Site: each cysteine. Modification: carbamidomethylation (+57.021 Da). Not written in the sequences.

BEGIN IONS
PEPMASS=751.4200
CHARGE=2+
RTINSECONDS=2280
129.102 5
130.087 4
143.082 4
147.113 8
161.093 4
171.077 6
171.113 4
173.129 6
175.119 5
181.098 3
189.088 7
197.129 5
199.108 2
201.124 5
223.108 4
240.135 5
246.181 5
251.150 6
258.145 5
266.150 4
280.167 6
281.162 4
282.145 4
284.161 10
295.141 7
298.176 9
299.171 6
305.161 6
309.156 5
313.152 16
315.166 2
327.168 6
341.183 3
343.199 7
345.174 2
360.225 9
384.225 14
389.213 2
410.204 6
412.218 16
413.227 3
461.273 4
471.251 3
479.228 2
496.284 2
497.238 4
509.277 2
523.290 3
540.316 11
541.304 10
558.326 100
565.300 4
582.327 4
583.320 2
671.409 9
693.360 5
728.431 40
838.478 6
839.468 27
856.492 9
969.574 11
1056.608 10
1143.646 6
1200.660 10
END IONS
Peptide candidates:
#1 TSLGSSIQGLPTNVK, highly likely, 90%
Molecular formula: C64H112N18O23; Monoisotopic mass: 1500.8148 Da; Mass error: +7.1 ppm; Bond coverage: 13 of 14; Observed mass: 1500.825 Da; Order taken from the database: T1-S2
Assigned peaks: 129.102 = y1-H2O+; 130.087 = y1-NH3+; 147.113 = y1+; 161.093 = a2+; 171.077 = b2-H2O+; 171.113 = internal LG; 173.129 = internal SL-CO; 181.098 = internal PT-H2O; 189.088 = b2+; 199.108 = internal PT; 201.124 = internal SL; 240.135 = internal SLG-H2O; 246.181 = y2+; 258.145 = internal SLG; 284.161 = b3-H2O+; 295.141 = internal PTN-H2O; 299.171 = internal IQG; 313.152 = internal PTN; 315.166 = internal TNV; 341.183 = b4-H2O+; 343.199 = y3-NH3+; 360.225 = y3+; 412.218 = internal PTNV; 461.273 = y4+; 540.316 = y5-H2O+; 541.304 = y5-NH3+; 558.326 = y5+; 671.409 = y6+; 728.431 = y7+; 838.478 = y8-H2O+; 839.468 = y8-NH3+; 856.492 = y8+; 969.574 = y9+; 1056.608 = y10+; 1143.646 = y11+; 1200.660 = y12+

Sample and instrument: The material is from Homo sapiens. Fragmented by HCD.